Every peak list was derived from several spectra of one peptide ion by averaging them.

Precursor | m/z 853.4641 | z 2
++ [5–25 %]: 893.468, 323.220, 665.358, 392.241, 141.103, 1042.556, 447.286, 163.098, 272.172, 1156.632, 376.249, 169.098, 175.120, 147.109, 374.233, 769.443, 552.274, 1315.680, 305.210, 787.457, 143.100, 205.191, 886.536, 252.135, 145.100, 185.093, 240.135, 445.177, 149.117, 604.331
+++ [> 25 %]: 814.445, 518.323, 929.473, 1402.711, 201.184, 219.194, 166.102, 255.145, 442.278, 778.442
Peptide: (+304.21)-SC(+57.02)LLNGSVEVAPR (99%)
Formula: C65[13C]7H124N21[15N]O23S
Calculated monoisotopic mass: 1704.9136 Da
Intensity explained: 31%
Backbone bonds with an ion: 8 of 12
From protein: ATP phosphoribosyltransferase (hisG, P60757)
Position in protein: 148-160
Taxon: Escherichia coli
Order not shown by the fragments: G6-E9, V10-A11
Peaks accounted for:
- 814.445: y8
- 255.145: y2-NH3
- 442.278: y4
- 778.442: b4
- 665.358: b3
- 392.241: b1
- 272.172: y2
- 175.120: y1
- 552.274: b2
- 305.210: cleaved tag

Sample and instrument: Taxon: Escherichia coli. Fragmentation = HCD.